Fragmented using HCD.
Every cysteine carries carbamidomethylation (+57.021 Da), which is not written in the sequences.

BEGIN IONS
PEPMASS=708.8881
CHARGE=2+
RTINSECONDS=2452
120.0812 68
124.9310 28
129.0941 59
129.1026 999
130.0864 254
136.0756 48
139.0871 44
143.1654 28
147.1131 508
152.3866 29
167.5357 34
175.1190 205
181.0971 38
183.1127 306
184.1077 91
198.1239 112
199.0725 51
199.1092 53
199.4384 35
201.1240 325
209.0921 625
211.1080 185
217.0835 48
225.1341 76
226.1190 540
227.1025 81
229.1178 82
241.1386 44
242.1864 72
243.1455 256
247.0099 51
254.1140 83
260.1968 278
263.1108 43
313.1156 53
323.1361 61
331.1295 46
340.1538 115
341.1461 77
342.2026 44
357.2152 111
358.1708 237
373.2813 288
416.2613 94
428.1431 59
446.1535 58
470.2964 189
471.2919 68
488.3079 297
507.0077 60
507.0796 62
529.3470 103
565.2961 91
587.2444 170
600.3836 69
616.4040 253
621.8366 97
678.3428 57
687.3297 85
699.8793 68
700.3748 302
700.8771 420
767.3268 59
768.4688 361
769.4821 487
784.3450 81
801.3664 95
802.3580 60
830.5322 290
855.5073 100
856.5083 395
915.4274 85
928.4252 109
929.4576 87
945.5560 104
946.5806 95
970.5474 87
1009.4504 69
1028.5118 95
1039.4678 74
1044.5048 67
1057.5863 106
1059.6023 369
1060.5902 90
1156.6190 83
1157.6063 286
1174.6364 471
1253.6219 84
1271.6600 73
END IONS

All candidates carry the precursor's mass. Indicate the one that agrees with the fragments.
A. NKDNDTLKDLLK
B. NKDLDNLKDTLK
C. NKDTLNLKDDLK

Candidate A, NKDNDTLKDLLK. Matched b and y ions stand at 15 for A, 6 for B and 6 for C.

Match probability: 99%
Fragment annotation: 129.1026 y1-H2O | 130.0864 y1-NH3 | 147.1131 y1 | 199.0725 int(DT-H2O) | 201.1240 int(DL-CO) | 217.0835 int(DT) | 225.1341 b2-H2O | 226.1190 b2-NH3 | 229.1178 int(DL) | 242.1864 y2-H2O | 243.1455 b2 | 260.1968 y2 | 341.1461 b3-NH3 | 342.2026 int(DLL) | 357.2152 int(LKD) | 358.1708 b3 | 373.2813 y3 | 446.1535 int(DNDT) | 470.2964 y4-H2O | 488.3079 y4 | 587.2444 b5 | 616.4040 y5 | 699.8793 precursor-H2O^2+ | 700.3748 precursor-NH3^2+ | 700.8771 precursor-NH3^2+ 13C | 784.3450 b7-NH3 | 801.3664 b7 | 830.5322 y7 | 929.4576 b8 | 945.5560 y8 | 1044.5048 b9 | 1059.6023 y9 | 1156.6190 y10-H2O | 1157.6063 y10-NH3 | 1174.6364 y10 | 1253.6219 b11-NH3